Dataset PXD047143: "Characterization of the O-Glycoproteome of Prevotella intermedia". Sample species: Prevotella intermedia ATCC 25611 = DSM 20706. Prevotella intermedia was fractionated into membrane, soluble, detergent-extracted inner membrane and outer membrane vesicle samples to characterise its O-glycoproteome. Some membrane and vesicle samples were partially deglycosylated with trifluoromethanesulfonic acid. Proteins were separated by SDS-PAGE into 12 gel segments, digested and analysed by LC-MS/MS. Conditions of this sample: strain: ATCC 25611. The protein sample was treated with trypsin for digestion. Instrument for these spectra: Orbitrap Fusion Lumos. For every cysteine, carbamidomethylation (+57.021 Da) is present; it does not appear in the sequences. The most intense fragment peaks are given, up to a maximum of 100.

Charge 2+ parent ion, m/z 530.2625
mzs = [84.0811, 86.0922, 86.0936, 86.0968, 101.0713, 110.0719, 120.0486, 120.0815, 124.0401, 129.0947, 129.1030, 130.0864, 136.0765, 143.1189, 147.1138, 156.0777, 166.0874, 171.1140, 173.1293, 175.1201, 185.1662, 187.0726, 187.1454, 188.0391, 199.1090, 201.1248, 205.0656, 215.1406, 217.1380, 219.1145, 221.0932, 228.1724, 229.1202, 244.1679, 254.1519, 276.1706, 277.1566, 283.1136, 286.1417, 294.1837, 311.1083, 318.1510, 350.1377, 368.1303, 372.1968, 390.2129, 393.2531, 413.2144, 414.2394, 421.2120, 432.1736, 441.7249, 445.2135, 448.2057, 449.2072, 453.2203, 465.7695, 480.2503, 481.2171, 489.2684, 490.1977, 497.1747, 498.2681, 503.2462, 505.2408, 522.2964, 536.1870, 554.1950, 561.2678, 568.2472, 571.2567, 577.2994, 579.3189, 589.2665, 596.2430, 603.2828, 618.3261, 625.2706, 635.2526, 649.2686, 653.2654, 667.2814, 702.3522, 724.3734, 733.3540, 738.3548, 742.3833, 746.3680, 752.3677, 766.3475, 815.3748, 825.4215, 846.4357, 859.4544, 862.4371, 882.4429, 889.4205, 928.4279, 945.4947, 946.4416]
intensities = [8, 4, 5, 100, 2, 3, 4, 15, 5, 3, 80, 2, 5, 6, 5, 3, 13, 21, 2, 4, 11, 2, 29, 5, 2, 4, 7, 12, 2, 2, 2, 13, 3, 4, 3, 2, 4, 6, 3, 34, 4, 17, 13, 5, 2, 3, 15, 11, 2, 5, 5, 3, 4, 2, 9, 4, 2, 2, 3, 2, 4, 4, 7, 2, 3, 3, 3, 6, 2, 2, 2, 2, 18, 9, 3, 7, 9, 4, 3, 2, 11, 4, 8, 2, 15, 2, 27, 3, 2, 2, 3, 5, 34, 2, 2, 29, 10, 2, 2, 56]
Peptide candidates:
1. IGM[Oxidation]YGEVKF: 99%
Chemical formula: C49H74N10O14S; Calculated mass: 1058.5107 Da; Precursor mass error: -0.2 ppm; Neutral mass: 1058.510 Da
Peak labels: 86.0968 [imm L/I] | 946.4416 [y8] | 294.1837 [y2] | 882.4429 [y8-CH4SO] | 742.3833 [y6] | 171.1140 [b2] | 579.3189 [y5] | 318.1510 [b3] | 393.2531 [y3] | 120.0815 [imm F] | 166.0874 [y1] | 228.1724 [VK internal] | 350.1377 [YGE internal] | 413.2144 [y7-CH4SO²⁺] | 889.4205 [y7] | 449.2072 [YGEV internal] | 702.3522 [b7-CH4SO] | 84.0811 [imm K-NH3] | 498.2681 [p-CH4SO²⁺] | 205.0656 [GM[Oxidation] internal] | 603.2828 [b6-CH4SO] | 283.1136 [M[Oxidation]Y-CO internal] | 143.1189 [a2] | 825.4215 [y7-CH4SO] | 136.0765 [imm Y] | 368.1303 [GM[Oxidation]Y internal] | 445.2135 [y7²⁺] | 201.1248 [EV-CO internal] | 497.1747 [M[Oxidation]YGE internal] | 311.1083 [M[Oxidation]Y internal] | 667.2814 [b6] | 453.2203 [a4] | 277.1566 [y2-NH3] | 286.1417 [GEV internal] | 522.2964 [y4] | 254.1519 [b3-CH4SO] | 481.2171 [b4] | 229.1202 [EV internal] | 766.3475 [b7] | 738.3548 [a7] | 414.2394 [GEVK internal] | 928.4279 [y8-H2O] | 187.0726 [GE internal] | 649.2686 [b6-H2O] | 221.0932 [YG internal] | 724.3734 [y6-H2O]
Likely also present: TLLDIDNTR/2 at m/z 530.78, with 175.1201 [y1] | 215.1406 [b2] | 276.1706 [y2] | 390.2129 [y3] | 505.2408 [y4] | 618.3261 [y5] | 733.3540 [y6] | 846.4357 [y7]